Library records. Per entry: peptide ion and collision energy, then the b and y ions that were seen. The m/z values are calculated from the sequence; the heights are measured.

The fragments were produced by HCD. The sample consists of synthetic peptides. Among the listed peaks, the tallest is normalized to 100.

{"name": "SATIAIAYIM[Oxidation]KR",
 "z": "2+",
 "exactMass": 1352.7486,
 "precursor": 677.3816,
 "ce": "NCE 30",
 "masses": [159.076, 175.119, 260.124, 303.214, 373.208, 399.221, 444.245, 450.249, 455.763, 491.281, 547.823, 557.329, 563.333, 598.347, 628.366, 633.866, 726.397, 791.430, 797.434, 910.518, 981.555, 1094.639, 1195.687],
 "heights": [9, 8, 43, 3, 15, 8, 34, 9, 11, 21, 21, 7, 14, 27, 4, 3, 43, 2, 100, 74, 90, 14, 4],
 "assignment": ["b2", "y1", "b3", "y2", "b4", "y6^2", "b5", "y3", "y7^2", "y8^2", "y9^2", "b6", "y4", "y10^2", "b7", "y11^2", "y5", "b8", "y6", "y7", "y8", "y9", "y10"]}

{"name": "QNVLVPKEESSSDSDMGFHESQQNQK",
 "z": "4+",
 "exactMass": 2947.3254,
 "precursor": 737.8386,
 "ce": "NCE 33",
 "masses": [147.113, 243.109, 275.171, 342.177, 389.214, 499.736, 517.273, 601.781, 645.331, 667.301, 732.363, 766.657, 768.331, 799.008, 861.406, 869.360, 956.392, 998.465, 1020.914, 1085.435, 1198.009, 1202.555, 1535.654],
 "heights": [69, 93, 31, 68, 53, 55, 23, 28, 28, 79, 75, 28, 64, 81, 100, 57, 46, 79, 21, 56, 25, 30, 23],
 "assignment": ["y1", "b2", "y2", "b3", "y3", "y8^2", "y4", "y10^2", "y5", "y11^2", "y6", "y20^3", "y13^2", "y21^3", "y7", "y15^2", "y17^2", "y8", "y18^2", "y19^2", "y21^2", "y10", "y13"]}

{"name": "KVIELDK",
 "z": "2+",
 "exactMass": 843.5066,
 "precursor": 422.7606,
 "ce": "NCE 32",
 "masses": [147.113, 228.171, 262.140, 341.255, 375.224, 470.297, 504.266, 617.350, 698.408, 716.419],
 "heights": [63, 8, 39, 7, 44, 3, 36, 100, 12, 79],
 "assignment": ["y1", "b2", "y2", "b3", "y3", "b4", "y4", "y5", "b6", "y6"]}

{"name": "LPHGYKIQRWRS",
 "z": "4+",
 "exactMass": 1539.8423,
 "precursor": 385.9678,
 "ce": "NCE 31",
 "masses": [106.050, 211.144, 262.151, 302.669, 366.699, 398.556, 405.224, 423.241, 444.242, 448.230, 476.593, 479.274, 487.288, 568.820, 597.331, 665.860],
 "heights": [1, 1, 1, 1, 4, 1, 1, 9, 81, 10, 11, 1, 6, 9, 100, 42],
 "assignment": ["y1", "b2", "y2", "y4^2", "y5^2", "y9^3", "b4", "y6^2", "y10^3", "y3", "y11^3", "b11^3", "y7^2", "y8^2", "y9^2", "y10^2"]}

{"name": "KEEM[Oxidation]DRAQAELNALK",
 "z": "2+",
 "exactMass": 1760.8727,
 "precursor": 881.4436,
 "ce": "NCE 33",
 "masses": [147.113, 258.145, 260.197, 331.234, 445.277, 538.245, 557.322, 558.361, 602.767, 649.250, 659.309, 687.404, 716.330, 751.849, 752.875, 758.441, 808.391, 817.396, 1004.447, 1075.484, 1113.637, 1204.526, 1317.610, 1431.653, 1502.690],
 "heights": [54, 9, 56, 39, 33, 8, 6, 24, 46, 6, 41, 6, 100, 92, 15, 10, 35, 15, 6, 7, 12, 24, 13, 13, 7],
 "assignment": ["y1", "b2", "y2", "y3", "y4", "b9^2", "y10^2", "y5", "b10^2", "b5", "b11^2", "y6", "b12^2", "b13^2", "y13^2", "y7", "b14^2", "y14^2", "b8", "b9", "y10", "b10", "b11", "b12", "b13"]}

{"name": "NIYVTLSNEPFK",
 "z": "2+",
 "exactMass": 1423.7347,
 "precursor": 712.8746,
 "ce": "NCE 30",
 "masses": [147.113, 228.134, 294.181, 391.198, 391.234, 468.245, 490.266, 520.277, 591.314, 599.311, 634.320, 721.352, 834.436, 935.483, 1034.552, 1197.615],
 "heights": [22, 91, 5, 50, 28, 3, 9, 10, 6, 4, 15, 40, 29, 100, 61, 96],
 "assignment": ["y1", "b2", "y2", "b3", "y3", "y8^2", "b4", "y4", "b5", "y10^2", "y5", "y6", "y7", "y8", "y9", "y10"]}